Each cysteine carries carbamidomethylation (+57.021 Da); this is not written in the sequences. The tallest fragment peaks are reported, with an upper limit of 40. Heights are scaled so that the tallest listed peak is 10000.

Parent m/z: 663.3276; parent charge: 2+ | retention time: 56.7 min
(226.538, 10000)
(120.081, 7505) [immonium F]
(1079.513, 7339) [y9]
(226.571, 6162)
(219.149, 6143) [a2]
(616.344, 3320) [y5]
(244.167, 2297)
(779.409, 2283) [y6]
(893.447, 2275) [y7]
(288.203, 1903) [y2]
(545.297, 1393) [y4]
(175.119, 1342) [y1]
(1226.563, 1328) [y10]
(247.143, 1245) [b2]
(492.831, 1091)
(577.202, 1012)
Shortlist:
- VFGENYAQELR (prob. 0.99)
PTMs: none; Formula: C59H88N16O19; Monoisotopic mass: 1324.6412 Da; Mass error: -0.4 ppm; Share of listed intensity explained: 64%

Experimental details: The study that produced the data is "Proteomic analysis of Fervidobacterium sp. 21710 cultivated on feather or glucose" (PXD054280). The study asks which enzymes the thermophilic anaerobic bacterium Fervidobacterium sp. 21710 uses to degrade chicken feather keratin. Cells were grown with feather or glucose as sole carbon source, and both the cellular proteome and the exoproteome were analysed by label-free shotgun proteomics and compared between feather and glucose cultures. The sample: organism: Fervidobacterium sp; strain: DSM 21710; genome: CP126500. The protease here was trypsin. Instrument: Orbitrap Exploris 480.